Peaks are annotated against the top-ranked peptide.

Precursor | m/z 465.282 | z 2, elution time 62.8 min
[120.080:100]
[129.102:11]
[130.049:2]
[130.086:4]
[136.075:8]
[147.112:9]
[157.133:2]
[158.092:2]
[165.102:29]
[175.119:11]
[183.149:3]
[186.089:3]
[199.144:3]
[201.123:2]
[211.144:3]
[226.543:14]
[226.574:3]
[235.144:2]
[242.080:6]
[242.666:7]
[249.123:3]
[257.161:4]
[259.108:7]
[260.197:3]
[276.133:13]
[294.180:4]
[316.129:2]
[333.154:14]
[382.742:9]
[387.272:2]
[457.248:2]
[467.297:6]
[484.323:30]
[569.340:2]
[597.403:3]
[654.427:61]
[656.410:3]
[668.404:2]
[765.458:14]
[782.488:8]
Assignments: y1 +R 175.119, y3 +IV 387.272, y4 +P 484.323, y4^2 242.666, y5 +L 597.403, y6 +G 654.427, y7 +Q 782.488, b2 +FQ 276.133, b3 +G 333.154, y1-NH3 158.092, y2-NH3 257.161, y4-NH3 467.297, y7-NH3 765.458, b2-NH3 259.108, b3-NH3 316.129, internal-LP-CO 183.149, internal-LP 211.144, imm. F 120.080
Candidate: FQGLPIVR, probability 99%
PTMs: none | Explained intensity: 70% | Bond coverage: 6 of 7 | Protein: PTS fructose transporter subunit IIBC (CBS1_05285, A0ABX5QRU9) | Protein positions: 72-79 | Observed mass: 928.549 Da

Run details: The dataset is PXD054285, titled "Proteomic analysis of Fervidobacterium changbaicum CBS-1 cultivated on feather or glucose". Organism: Fervidobacterium changbaicum. The sample: strain: CBS-1; genome: CP026721. The protease here was trypsin. The peptides were measured on Orbitrap Exploris 480.